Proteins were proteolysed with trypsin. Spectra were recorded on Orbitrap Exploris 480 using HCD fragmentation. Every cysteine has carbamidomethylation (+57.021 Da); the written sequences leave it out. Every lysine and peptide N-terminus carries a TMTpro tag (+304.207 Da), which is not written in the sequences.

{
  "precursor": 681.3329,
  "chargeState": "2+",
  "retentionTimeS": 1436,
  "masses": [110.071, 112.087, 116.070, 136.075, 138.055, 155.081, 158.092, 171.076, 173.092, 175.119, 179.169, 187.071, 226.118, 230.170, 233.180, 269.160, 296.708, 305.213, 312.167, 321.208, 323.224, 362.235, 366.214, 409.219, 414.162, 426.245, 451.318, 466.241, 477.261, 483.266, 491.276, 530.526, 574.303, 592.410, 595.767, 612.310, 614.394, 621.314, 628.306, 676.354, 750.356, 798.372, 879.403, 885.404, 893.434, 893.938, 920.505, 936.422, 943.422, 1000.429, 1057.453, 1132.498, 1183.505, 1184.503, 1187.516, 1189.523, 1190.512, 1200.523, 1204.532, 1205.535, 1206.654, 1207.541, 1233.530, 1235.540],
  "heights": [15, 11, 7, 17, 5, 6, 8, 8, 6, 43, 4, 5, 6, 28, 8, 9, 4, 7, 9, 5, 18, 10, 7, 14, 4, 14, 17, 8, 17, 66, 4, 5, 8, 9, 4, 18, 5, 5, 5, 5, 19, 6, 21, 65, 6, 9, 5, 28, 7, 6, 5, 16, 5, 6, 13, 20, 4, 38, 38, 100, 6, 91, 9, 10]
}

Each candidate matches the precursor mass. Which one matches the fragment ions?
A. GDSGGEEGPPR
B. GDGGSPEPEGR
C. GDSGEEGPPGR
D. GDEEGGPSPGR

The answer is GDSGEEGPPGR, option C. Matched b and y ions by option: 9 for A, 5 for B, 13 for C and 5 for D.

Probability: 99%
Explained peaks: y1 = 175.119, y4 = 426.245, y5 = 483.266, y6 = 612.310, y8 = 798.372, y9 = 885.404, y10 = 1000.429, b1 = 362.235, b2 = 477.261, b4 = 621.314, b5 = 750.356, b6 = 879.403, b7 = 936.422, y1-NH3 = 158.092, y3-NH3 = 312.167, y4-NH3 = 409.219, y5-NH3 = 466.241, imm(R-NH3) = 112.087, tag ion = 305.213